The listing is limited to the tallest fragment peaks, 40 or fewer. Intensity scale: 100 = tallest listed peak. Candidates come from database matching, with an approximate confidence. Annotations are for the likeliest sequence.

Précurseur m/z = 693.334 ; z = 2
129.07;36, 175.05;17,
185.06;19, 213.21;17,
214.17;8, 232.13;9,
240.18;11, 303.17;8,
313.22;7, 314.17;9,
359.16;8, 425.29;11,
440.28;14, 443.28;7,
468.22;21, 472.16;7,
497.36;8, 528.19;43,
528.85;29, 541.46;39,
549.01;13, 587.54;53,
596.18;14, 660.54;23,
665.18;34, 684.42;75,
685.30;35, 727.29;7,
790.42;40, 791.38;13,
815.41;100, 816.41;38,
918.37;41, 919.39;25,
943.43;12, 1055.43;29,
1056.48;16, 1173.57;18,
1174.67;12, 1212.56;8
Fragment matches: 175.05 (y1), 232.13 (b3), 303.17 (a4), 313.22 (b4-H2O), 440.28 (a5), 468.22 (b5), 528.19 (y8++), 596.18 (b6), 684.42 (precursor-H2O++), 727.29 (b7), 790.42 (y6), 791.38 (y6 13C), 918.37 (y7), 919.39 (y7 13C), 1055.43 (y8), 1056.48 (y8 13C)
Candidate: SGSVHQMEQLNR
Posterior probability: 99%
Runners-up: -
Mods: none; Formula: C55H92N20O20S; Theoretical neutral mass: 1384.6517 Da; Share of listed intensity explained: 41%; Bond coverage: 6 of 11; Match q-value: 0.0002; Measured neutral mass: 1384.653 Da

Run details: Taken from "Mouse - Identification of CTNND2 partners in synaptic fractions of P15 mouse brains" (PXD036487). The specimen is from Mus musculus. The enzyme used for digestion was trypsin. These are HCD spectra acquired on Orbitrap Fusion. Fragment m/z values are accurate only to about 0.5.